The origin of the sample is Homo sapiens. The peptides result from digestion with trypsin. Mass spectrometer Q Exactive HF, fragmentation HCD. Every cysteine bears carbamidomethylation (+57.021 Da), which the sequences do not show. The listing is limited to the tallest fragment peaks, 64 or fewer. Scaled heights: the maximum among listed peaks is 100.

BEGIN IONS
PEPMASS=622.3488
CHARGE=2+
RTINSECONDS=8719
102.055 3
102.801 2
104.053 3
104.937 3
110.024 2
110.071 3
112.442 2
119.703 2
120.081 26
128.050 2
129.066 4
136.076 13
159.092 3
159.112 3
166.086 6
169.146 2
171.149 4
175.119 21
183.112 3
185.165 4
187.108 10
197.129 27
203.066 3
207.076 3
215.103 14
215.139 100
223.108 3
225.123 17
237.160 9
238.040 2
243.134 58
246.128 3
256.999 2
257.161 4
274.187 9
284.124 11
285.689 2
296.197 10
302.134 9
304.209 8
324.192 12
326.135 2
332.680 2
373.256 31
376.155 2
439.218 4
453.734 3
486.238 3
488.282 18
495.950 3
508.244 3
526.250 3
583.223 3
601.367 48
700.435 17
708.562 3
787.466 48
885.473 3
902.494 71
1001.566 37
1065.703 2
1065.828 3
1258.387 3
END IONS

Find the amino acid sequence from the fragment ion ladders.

Neutral mass 1242.683 Da (precursor m/z 622.3488, 2+).

y series, C-terminal end first, starting from the mass of water plus a proton (19.018):
y1 175.119: +156.101 = R
y2 274.187: +99.068 = V
y3 373.256: +99.069 = V
y4 488.282: +115.026 = D
y5 601.367: +113.085 = L/I
y6 700.435: +99.068 = V
y7 787.466: +87.031 = S
y8 902.494: +115.028 = D
y9 1001.566: +99.072 = V
Step from the final y ion to the whole peptide (MH+): 242.12 = a gap that fits E + L/I, or K + N (order open)

These singly charged ions give only part of the sequence: {242.12}VDSVLDVVR. L = Leu or Ile.

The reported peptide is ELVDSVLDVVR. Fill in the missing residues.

242.12 Da is EL, whose residues add up to 242.127.
Its calculated mass is 1242.682 Da, and the precursor gives 1242.683.

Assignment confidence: very strong
What each peak is:
a1: 102.06
internal SV-CO: 159.11
y1: 175.12
internal SV: 187.11
internal DS: 203.07
internal VD: 215.10
a2: 215.14
b2-H2O: 225.12
b2: 243.13
y2-NH3: 257.16
y2: 274.19
internal VDS-H2O: 284.12
internal VDS: 302.13
b3-H2O: 324.19
y3: 373.26
b4-H2O: 439.22
y4: 488.28
b5-H2O: 526.25
y5: 601.37
y6: 700.44
y7: 787.47
y8-NH3: 885.47
y8: 902.49
y9: 1001.57